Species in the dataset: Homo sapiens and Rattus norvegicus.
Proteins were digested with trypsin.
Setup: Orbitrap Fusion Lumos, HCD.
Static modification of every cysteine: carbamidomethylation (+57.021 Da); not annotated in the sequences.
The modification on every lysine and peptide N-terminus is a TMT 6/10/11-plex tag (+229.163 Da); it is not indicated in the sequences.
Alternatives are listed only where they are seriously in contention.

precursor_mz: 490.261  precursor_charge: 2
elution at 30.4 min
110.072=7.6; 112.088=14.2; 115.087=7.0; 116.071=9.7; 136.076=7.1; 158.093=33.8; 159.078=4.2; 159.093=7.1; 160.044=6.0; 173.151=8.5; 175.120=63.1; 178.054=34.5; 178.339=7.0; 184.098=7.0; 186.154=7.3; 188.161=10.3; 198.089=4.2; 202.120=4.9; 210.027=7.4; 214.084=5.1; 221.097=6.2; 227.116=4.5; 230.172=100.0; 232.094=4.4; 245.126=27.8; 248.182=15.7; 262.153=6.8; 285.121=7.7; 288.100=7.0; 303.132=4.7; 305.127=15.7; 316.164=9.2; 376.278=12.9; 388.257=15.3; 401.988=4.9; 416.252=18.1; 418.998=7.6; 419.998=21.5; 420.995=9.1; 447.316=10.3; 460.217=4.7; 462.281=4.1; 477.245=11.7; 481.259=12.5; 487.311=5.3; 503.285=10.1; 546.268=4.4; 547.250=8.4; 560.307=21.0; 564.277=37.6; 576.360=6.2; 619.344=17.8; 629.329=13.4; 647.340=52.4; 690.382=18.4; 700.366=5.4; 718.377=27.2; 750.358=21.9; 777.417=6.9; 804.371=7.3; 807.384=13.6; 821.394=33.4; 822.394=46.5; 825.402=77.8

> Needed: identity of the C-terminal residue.
Arginine (R).

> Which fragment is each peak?
mz,ion
175.12,y1+ +R
262.15,y2+ +S
477.25,y5+ +GSA
564.28,y6+ +S
416.25,b1+ +W
503.29,b2+ +S
560.31,b3+ +G
647.34,b4+ +S
718.38,b5+ +A
158.09,y1-NH3+
245.13,y2-NH3+
316.16,y3-NH3+
460.22,y5-NH3+
546.27,y6-H2O+
547.25,y6-NH3+
629.33,b4-H2O+
700.37,b5-H2O+
388.26,a1+
619.34,a4+
690.38,a5+
481.26,parent-H2O++
214.08,int SGS-H2O
232.09,int SGS
303.13,int SGSA
112.09,imm. R-NH3
159.09,imm. W
230.17,whole tag

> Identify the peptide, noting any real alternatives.
WSGSASR (confidence 99%)

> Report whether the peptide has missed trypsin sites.
The peptide contains none.

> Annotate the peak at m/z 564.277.
The ion observed at m/z 564.277 is y6+. It represents the last 6 residues (SGSASR), charge 1+.

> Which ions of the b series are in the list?
b1, b2, b3, b4 and b5.